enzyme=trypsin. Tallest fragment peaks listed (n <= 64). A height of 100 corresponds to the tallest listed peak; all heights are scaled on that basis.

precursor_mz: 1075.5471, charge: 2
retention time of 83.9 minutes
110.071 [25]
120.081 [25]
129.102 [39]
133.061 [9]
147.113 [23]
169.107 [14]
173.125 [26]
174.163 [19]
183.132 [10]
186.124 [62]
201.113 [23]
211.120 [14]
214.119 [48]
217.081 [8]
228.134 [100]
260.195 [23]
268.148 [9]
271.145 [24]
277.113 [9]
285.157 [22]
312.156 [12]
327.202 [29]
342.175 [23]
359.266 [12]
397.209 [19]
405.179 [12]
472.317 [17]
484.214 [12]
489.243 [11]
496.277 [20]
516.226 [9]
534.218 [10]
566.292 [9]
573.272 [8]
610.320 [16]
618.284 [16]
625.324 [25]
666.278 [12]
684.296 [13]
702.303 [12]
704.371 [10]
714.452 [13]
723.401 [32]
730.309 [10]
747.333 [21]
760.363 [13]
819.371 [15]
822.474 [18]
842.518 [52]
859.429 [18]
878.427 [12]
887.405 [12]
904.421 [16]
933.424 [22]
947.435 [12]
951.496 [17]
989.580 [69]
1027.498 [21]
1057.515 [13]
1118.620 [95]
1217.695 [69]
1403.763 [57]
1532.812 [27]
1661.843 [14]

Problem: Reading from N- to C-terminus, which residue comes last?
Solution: K = lysine.

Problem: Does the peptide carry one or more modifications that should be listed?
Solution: No, there is none to report.

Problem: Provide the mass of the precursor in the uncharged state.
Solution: 2149.080 Da. Working: subtract the proton mass 1.00728 from the m/z, then multiply by 2.

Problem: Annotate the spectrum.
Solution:
* 147.113 = y1
* 260.195 = y2
* 359.266 = y3
* 714.452 = y6
* 842.518 = y8
* 989.580 = y9
* 1118.620 = y10
* 1217.695 = y11
* 1403.763 = y12
* 1532.812 = y13
* 1661.843 = y14
* 214.119 = b2
* 285.157 = b3
* 342.175 = b4
* 489.243 = b5
* 618.284 = b6
* 747.333 = b7
* 933.424 = b8
* 129.102 = y1-H2O
* 730.309 = b7-NH3
* 186.124 = a2
* 228.134 = int. VAG
* 405.179 = int. AGFE
* 120.081 = F immonium

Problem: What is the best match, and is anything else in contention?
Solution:
1. NVAGFEEWVEFGANQLVIK 0.99